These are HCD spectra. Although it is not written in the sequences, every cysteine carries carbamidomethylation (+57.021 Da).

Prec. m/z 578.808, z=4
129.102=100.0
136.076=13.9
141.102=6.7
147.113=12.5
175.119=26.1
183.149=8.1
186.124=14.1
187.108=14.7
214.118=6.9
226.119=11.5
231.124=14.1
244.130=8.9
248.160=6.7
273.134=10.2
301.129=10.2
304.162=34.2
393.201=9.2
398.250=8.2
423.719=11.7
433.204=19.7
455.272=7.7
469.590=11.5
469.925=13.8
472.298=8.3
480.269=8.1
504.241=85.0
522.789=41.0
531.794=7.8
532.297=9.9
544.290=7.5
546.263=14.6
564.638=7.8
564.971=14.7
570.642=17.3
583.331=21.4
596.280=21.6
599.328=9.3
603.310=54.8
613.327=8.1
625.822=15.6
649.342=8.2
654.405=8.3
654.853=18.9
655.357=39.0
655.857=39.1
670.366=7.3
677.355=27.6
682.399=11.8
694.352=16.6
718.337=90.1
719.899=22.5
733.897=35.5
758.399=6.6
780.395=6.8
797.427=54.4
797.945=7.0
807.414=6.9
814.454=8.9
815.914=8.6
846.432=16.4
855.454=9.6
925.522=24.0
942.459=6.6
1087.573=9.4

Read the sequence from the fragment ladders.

The precursor, m/z 578.808 with charge state 4+, has neutral mass 2311.203 Da.

y series | from C-terminus | start H2O + H+ (19.018):
y1 175.119: +156.101 = R
y2 304.162: +129.043 = E
y3 433.204: +129.042 = E
y4 504.241: +71.037 = A
y5 603.310: +99.069 = V
y6 718.337: +115.027 = D
y7 846.432: +128.095 = K
y? 1087.573: +241.141 = a gap that may be L/I + Q (this step gives no order)
From: last y ion; to: whole peptide (MH+); difference: 1224.64 = a gap, not read here

We read the b series from the N-terminus, starting from a proton (1.007):
b? 398.250: +397.243 = a gap, not read here
b? 455.272: +57.022 = G
b? 583.331: +128.059 = Q
b? 682.399: +99.068 = V
b? 797.427: +115.028 = D
b? 925.522: +128.095 = K

From b 925.522, y 1087.573 and the neutral mass: 300.12 = a gap that may be H + Y, or N + W (this step gives no order)

Combined: [397.243 Da]GQVDK[300.12 Da][241.141 Da]KDVAEER. These steps give only the mass of each gap.

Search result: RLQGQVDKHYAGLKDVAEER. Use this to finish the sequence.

397.243 Da is RLQ, whose residues add up to 397.244.
300.12 Da is HY, whose residues add up to 300.122.
241.141 Da is AGL, whose residues add up to 241.143.
Total: 2311.203 Da calculated, 2311.203 Da from the precursor.

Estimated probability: 99%
Peak identities: 136.08 [imm. Y], 175.12 [y1+], 244.13 [internal DK], 273.13 [internal HY-CO], 301.13 [internal HY], 304.16 [y2+], 398.25 [b3+], 423.72 [y7++], 433.20 [y3+], 455.27 [b4+], 504.24 [y4+], 522.79 [b9-H2O++], 531.79 [b9++], 532.30 [b14+++], 544.29 [y10++], 570.64 [b15+++], 583.33 [b5+], 603.31 [y5+], 613.33 [b10++], 625.82 [y11++], 654.41 [a6+], 677.36 [b12++], 682.40 [b6+], 694.35 [y12++], 718.34 [y6+], 733.90 [b13++], 758.40 [y13++], 780.40 [b7-NH3+], 797.43 [b7+], 797.95 [b14++], 815.91 [y14++], 846.43 [y7+], 855.45 [b15++], 925.52 [b8+], 1087.57 [y10+]